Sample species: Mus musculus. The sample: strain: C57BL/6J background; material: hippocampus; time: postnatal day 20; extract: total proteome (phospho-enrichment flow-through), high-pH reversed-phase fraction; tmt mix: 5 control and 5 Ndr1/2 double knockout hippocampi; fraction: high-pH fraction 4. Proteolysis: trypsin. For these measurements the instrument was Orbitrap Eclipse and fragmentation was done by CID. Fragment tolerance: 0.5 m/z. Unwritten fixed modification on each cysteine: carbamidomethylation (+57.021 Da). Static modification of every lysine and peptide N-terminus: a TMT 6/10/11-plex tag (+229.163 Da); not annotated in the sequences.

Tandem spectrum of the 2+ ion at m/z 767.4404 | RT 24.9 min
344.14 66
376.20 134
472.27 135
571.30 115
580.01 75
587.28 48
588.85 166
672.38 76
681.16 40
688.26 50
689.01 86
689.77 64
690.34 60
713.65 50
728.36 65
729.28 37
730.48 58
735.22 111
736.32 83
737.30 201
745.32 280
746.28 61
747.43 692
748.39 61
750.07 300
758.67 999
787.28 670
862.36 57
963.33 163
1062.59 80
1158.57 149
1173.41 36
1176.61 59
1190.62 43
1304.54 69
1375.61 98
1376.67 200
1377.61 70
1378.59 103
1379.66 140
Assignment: NQVTDTNRK
Estimated probability: 99%
Modifications: only the fixed ones | Matched intensity: 58% | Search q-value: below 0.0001 | Protein's organism: Mus musculus | Order not fixed by the main ion series: T6-R8
Peak assignments: 344.14 b1 | 376.20 y1 | 472.27 b2 | 571.30 b3 | 672.38 b4 | 730.48 y4-NH3 | 747.43 y4 | 748.39 y4 iso1 | 758.67 p-H2O²⁺ | 787.28 b5 | 862.36 y5 | 963.33 y6 | 1062.59 y7 | 1158.57 b8 | 1190.62 y8